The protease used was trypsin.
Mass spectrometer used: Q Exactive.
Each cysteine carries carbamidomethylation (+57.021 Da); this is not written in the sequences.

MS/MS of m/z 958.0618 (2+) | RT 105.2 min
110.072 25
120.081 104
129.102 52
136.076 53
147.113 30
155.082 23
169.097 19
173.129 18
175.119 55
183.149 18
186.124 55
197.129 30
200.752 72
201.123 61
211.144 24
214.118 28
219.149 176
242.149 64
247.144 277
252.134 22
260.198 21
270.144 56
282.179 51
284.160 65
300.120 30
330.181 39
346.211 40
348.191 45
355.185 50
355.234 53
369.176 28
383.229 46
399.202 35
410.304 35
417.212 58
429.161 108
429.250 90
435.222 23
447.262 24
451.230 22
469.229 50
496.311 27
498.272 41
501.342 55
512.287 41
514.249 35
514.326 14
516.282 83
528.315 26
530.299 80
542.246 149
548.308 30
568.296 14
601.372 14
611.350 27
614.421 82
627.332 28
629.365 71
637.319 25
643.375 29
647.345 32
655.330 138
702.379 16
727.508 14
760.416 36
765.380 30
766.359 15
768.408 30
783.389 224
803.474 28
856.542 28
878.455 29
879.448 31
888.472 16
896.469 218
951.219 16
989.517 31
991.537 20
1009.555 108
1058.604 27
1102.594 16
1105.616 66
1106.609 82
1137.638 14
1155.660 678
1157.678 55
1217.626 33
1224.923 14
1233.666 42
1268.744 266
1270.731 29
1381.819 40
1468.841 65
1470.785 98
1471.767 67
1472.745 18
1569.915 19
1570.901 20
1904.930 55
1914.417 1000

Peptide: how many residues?
It contains 17 residues.

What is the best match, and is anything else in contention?
VFVTSILPSDEILQIIK
ID confidence: confident

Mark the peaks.
  147.113 y1 +K
  260.198 y2 +I
  501.342 y4 +QI
  614.421 y5 +L
  727.508 y6 +I
  856.542 y7 +E
  1058.604 y9 +SD
  1155.660 y10 +P
  1268.744 y11 +L
  1381.819 y12 +I
  1468.841 y13 +S
  1569.915 y14 +T
  247.144 b2 +VF
  346.211 b3 +V
  447.262 b4 +T
  129.102 y1-H2O
  1137.638 y10-H2O
  429.250 b4-H2O
  516.282 b5-H2O
  629.365 b6-H2O
  219.149 a2
  300.120 internal PSD
  330.181 internal FVT-H2O
  348.191 internal FVT
  355.234 internal ILQ
  429.161 internal PSDE
  435.222 internal FVTS
  542.246 internal PSDEI
  655.330 internal PSDEIL
  120.081 F immonium

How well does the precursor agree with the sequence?
Against the calculated m/z of 958.0612, the error is +0.7 ppm.

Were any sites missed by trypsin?
Zero missed sites.